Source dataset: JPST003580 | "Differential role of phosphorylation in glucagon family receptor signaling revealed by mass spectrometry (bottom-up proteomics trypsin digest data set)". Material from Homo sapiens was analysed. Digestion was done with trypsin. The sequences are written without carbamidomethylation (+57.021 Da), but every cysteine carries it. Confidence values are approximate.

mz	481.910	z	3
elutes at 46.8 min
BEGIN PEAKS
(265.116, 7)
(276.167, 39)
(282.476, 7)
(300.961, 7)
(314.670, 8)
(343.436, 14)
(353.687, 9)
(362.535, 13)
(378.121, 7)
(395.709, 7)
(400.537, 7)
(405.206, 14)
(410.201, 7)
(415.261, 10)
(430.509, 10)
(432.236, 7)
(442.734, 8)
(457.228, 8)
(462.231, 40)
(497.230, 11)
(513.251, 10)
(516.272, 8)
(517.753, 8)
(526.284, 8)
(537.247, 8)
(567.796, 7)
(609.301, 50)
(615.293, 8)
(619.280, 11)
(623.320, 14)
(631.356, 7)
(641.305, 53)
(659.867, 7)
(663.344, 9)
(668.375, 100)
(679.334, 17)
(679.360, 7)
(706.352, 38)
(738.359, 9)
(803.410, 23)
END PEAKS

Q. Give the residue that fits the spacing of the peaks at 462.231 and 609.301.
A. The residue matching the gap of 147.070 is phenylalanine (F), residue mass 147.068.

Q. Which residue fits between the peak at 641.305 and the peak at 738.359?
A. Gap: 97.054 | Match: proline (P) | Residue mass: 97.053

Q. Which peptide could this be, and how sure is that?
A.
#1 DFLHQPPFGETR	very strong, 99%

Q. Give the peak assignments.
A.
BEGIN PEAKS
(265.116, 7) ?
(276.167, 39) y2
(282.476, 7) ?
(300.961, 7) ?
(314.670, 8) ?
(343.436, 14) ?
(353.687, 9) ?
(362.535, 13) ?
(378.121, 7) ?
(395.709, 7) ?
(400.537, 7) ?
(405.206, 14) y3
(410.201, 7) ?
(415.261, 10) ?
(430.509, 10) ?
(432.236, 7) ?
(442.734, 8) ?
(457.228, 8) y8-18(2+)
(462.231, 40) y4
(497.230, 11) ?
(513.251, 10) b4
(516.272, 8) ?
(517.753, 8) ?
(526.284, 8) ?
(537.247, 8) ?
(567.796, 7) ?
(609.301, 50) y5
(615.293, 8) ?
(619.280, 11) ?
(623.320, 14) ?
(631.356, 7) ?
(641.305, 53) b5
(659.867, 7) ?
(663.344, 9) ?
(668.375, 100) ?
(679.334, 17) ?
(679.360, 7) ?
(706.352, 38) y6
(738.359, 9) b6
(803.410, 23) y7
END PEAKS